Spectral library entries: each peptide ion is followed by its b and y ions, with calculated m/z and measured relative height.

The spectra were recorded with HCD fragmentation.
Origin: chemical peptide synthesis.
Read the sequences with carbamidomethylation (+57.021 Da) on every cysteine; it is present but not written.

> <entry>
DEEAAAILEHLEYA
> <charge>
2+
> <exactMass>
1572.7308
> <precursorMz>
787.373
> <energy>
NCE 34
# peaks
[245.077,999] (b2)
[253.118,529] (y2)
[374.119,689] (b3)
[445.157,380] (b4)
[495.245,10] (y4)
[516.194,240] (b5)
[540.254,10] (b10^2+)
[587.231,280] (b6)
[632.304,220] (y5)
[700.315,90] (b7)
[761.346,60] (y6)
[813.399,40] (b8)
[874.430,120] (y7)
[942.441,30] (b9)
[987.515,90] (y8)
[1058.552,110] (y9)
[1079.500,90] (b10)
[1129.589,90] (y10)
[1192.584,70] (b11)
[1200.626,50] (y11)
[1321.627,150] (b12)
[1329.668,20] (y12)
$$$$

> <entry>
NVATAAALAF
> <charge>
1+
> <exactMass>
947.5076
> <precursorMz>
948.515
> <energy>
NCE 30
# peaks
[214.119,529] (b2)
[237.123,50] (y2)
[285.156,430] (b3)
[386.203,400] (b4)
[457.241,290] (b5)
[528.278,839] (b6)
[599.315,999] (b7)
[712.399,410] (b8)
[783.436,160] (b9)
$$$$

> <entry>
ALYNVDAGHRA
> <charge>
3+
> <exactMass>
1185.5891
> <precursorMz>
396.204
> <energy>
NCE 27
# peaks
[185.128,210] (b2)
[192.111,30] (y3^2+)
[220.622,20] (y4^2+)
[246.156,70] (y2)
[256.140,80] (y5^2+)
[313.654,70] (y6^2+)
[348.192,20] (b3)
[363.188,170] (y7^2+)
[383.215,60] (y3)
[420.210,260] (y8^2+)
[440.236,340] (y4)
[462.235,30] (b4)
[501.741,480] (y9^2+)
[511.274,579] (y5)
[558.283,60] (y10^2+)
[626.300,999] (y6)
[725.369,539] (y7)
[839.412,250] (y8)
$$$$

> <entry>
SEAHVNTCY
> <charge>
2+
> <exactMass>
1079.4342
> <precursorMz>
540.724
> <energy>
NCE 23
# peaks
[182.081,999] (y1)
[217.082,90] (b2)
[288.119,10] (b3)
[342.112,410] (y2)
[370.172,160] (b7^2+)
[425.178,50] (b4)
[443.159,120] (y3)
[450.187,300] (b8^2+)
[524.246,140] (b5)
[557.202,30] (y4)
[638.289,270] (b6)
[656.271,20] (y5)
[739.337,519] (b7)
[793.330,20] (y6)
[864.367,100] (y7)
[899.368,909] (b8)
$$$$

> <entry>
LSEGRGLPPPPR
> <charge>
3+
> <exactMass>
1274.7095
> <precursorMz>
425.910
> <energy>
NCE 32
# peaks
[175.119,80] (y1)
[201.123,50] (b2)
[233.642,120] (y4^2+)
[272.172,50] (y2)
[282.169,180] (y5^2+)
[369.224,190] (y3)
[405.727,10] (b8^2+)
[466.277,440] (y4)
[473.783,200] (y9^2+)
[538.304,350] (y10^2+)
[543.289,20] (b5)
[563.330,290] (y5)
[581.820,999] (y11^2+)
[600.310,160] (b6)
[713.394,250] (b7)
[733.436,30] (y7)
$$$$

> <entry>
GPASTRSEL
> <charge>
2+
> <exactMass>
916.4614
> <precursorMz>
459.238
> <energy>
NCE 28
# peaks
[132.102,60] (y1)
[155.081,549] (b2)
[226.119,240] (b3)
[313.151,50] (b4)
[393.691,70] (b8^2+)
[430.727,430] (y8^2+)
[504.278,60] (y4)
[570.299,30] (b6)
[605.325,240] (y5)
[657.331,30] (b7)
[692.357,809] (y6)
[763.394,999] (y7)
[786.374,100] (b8)
$$$$

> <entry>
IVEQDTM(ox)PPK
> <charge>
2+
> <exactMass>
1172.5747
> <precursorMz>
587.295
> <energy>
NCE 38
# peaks
[147.113,40] (y1)
[213.160,180] (b2)
[244.166,200] (y2)
[341.218,999] (y3)
[488.254,60] (y4)
[589.301,70] (y5)
[704.328,100] (y6)
[832.387,50] (y7)
[833.371,20] (b7)
[961.430,100] (y8)
[1060.498,20] (y9)
$$$$

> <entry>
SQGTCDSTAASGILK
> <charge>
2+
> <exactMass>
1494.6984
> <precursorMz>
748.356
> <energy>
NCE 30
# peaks
[147.113,151] (y1)
[216.098,818] (b2)
[260.197,242] (y2)
[273.119,212] (b3)
[373.281,30] (y3)
[374.167,136] (b4)
[430.302,151] (y4)
[517.334,288] (y5)
[561.777,106] (y11^2+)
[588.372,288] (y6)
[612.300,45] (y12^2+)
[640.811,15] (y13^2+)
[649.225,30] (b6)
[659.409,272] (y7)
[704.840,45] (y14^2+)
[760.456,272] (y8)
[847.488,424] (y9)
[908.341,30] (b9)
[962.515,545] (y10)
[1122.546,620] (y11)
[1223.594,197] (y12)
[1280.615,999] (y13)
$$$$

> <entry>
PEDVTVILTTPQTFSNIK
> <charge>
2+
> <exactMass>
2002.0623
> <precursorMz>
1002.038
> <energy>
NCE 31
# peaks
[147.113,30] (y1)
[227.103,240] (b2)
[342.130,999] (b3)
[374.240,40] (y3)
[441.198,559] (b4)
[461.272,140] (y4)
[542.246,260] (b5)
[608.340,110] (y5)
[641.314,280] (b6)
[709.388,110] (y6)
[754.398,140] (b7)
[837.446,30] (y7)
[867.482,40] (b8)
[934.499,629] (y8)
[1035.547,210] (y9)
[1136.595,340] (y10)
[1249.679,320] (y11)
[1362.763,280] (y12)
[1461.831,70] (y13)
[1562.879,80] (y14)
$$$$

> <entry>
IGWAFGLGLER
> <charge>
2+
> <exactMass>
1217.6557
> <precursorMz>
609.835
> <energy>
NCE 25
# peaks
[171.113,50] (b2)
[175.119,50] (y1)
[304.162,40] (y2)
[357.192,280] (b3)
[417.246,40] (y3)
[428.229,330] (b4)
[474.267,320] (y4)
[524.782,430] (y9^2+)
[553.293,50] (y10^2+)
[575.298,170] (b5)
[587.351,130] (y5)
[632.319,70] (b6)
[644.373,749] (y6)
[745.403,90] (b7)
[791.441,999] (y7)
[802.425,10] (b8)
[862.478,649] (y8)
[1044.551,20] (b10)
[1048.557,90] (y9)
[1105.579,250] (y10)
$$$$